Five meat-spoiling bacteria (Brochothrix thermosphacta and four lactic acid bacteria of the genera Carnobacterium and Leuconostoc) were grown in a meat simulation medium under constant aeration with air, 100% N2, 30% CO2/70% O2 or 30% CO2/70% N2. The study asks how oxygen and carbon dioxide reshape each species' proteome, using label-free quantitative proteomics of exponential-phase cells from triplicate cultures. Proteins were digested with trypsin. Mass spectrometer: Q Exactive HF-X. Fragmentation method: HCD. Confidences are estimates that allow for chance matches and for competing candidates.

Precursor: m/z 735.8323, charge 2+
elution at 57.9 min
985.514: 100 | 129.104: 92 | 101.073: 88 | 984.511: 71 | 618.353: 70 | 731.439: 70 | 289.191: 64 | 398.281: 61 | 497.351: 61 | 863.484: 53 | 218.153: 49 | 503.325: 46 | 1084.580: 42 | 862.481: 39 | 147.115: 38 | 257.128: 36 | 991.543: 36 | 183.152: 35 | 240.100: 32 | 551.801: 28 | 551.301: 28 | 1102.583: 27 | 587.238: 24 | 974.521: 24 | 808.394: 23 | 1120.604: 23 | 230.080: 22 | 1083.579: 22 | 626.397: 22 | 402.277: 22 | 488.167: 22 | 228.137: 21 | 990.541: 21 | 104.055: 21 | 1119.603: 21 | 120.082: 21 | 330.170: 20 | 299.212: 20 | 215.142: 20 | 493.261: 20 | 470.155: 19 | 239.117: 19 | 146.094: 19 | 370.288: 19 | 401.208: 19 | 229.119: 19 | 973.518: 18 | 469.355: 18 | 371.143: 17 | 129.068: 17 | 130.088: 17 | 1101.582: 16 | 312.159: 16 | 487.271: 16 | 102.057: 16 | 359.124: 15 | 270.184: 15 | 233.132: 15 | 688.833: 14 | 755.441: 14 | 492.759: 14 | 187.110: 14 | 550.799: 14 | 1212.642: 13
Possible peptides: {"EDFDGVLEEFDR": "weak, 60%", "anything else": "weak, 40%"}
Neutral mass: 1469.650 Da
Peaks accounted for: 808.394 (y6); 102.057 (a1); 120.082 (imm. F)